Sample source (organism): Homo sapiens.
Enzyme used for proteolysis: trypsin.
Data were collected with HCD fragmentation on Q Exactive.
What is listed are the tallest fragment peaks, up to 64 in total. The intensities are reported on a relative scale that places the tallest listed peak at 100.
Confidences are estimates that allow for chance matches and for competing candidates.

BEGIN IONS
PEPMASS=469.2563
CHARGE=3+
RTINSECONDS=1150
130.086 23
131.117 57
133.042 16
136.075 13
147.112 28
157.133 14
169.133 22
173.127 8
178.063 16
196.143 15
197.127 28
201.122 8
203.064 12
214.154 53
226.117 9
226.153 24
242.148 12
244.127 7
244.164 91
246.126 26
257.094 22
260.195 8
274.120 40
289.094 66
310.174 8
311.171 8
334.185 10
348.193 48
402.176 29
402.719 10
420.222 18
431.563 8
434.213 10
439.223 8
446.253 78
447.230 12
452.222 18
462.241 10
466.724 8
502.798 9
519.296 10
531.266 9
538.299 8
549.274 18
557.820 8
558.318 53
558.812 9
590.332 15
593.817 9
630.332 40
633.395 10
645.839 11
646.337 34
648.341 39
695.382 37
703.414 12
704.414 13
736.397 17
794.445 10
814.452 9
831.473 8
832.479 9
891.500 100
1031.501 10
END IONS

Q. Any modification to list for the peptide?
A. Yes. Reportable: carbamidomethylation on C2.

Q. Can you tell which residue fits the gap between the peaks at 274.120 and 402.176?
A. The match is glutamine (Q): gap 128.056, residue mass 128.059.

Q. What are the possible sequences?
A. LC(cam)QIPVHGASVPK - 99%

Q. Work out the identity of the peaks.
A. y1-NH3 at 130.086 | C(cam) immonium at 133.042 | y1 at 147.112 | int(PV-CO) at 169.133 | int(PV) at 197.127 | y2-H2O at 226.153 | y5-H2O^2 at 242.148 | y2 at 244.164 | a2 at 246.126 | b2 at 274.120 | int(C(cam)Q) at 289.094 | int(PVH) at 334.185 | y7^2 at 348.193 | b3 at 402.176 | y12^3 at 431.563 | y9^2 at 446.253 | int(PVHGA) at 462.241 | y10^2 at 502.798 | int(PVHGAS) at 549.274 | y11-H2O^2 at 557.820 | y6 at 558.318 | b12^2 at 630.332 | y7 at 695.382 | y8 at 794.445 | y9 at 891.500